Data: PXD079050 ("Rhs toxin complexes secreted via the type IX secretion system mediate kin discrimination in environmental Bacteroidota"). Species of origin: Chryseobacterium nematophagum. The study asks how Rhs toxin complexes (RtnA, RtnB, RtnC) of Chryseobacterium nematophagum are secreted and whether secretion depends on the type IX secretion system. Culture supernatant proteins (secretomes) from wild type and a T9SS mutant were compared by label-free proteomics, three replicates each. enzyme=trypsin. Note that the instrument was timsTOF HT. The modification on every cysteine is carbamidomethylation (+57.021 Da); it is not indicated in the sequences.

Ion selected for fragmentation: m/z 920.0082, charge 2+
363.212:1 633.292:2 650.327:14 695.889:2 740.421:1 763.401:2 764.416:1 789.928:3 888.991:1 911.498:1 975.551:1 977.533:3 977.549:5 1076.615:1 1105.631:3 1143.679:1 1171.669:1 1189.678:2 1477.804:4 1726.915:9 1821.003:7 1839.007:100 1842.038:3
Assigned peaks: p at 1839.007, y6 at 650.327, y9 at 977.549, y14 at 1477.804, y15^2 at 789.928, y10 at 1105.631, b11 at 1189.678, y6-NH3 at 633.292, y13^2 at 695.889, y7 at 763.401, p-NH3^2 at 911.498, b9 at 975.551, b11-H2O at 1171.669, b10 at 1076.615
Ranked matches:
  IFTSGLN(deam)KLTLPASGYR: 95%
Chemical formula: C84H135N21O25
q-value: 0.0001
Protein: Fibrobacter succinogenes major paralogous domain-containing protein (D1632_14990, A0A3M7L8D6)
Location: 552-568
Species: Chryseobacterium nematophagum